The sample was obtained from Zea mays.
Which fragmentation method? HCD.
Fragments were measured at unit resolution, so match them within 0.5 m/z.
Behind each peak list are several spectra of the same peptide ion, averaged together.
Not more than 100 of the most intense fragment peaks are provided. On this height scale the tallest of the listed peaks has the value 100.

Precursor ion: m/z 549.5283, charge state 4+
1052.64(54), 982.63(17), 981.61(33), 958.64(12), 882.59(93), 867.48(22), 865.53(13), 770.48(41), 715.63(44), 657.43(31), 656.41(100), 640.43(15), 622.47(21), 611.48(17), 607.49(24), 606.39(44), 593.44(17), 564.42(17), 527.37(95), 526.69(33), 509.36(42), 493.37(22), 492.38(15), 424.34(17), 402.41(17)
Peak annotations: {"656.41": "y5", "527.37": "y4", "882.59": "y7", "1052.64": "y9", "606.39": "b6-NH3", "509.36": "b5", "770.48": "b14²⁺", "981.61": "y8", "526.69": "y9²⁺", "867.48": "b8", "982.63": "y8+i", "865.53": "y7-NH3"}
Putative peptide: VQHGSNPM[Oxidation]YLAVLIEHENK
ID confidence: 0.90
Could also be: -
Mods: oxidation on M8
Molecular formula: C96H151N27O30S
Calculated mass: 2194.0841 Da
Share of listed intensity explained: 69%
Bond coverage: 7 of 18
Residues whose order the peaks leave open: V1-S5, N6-M8, Y9-L10, H16-K19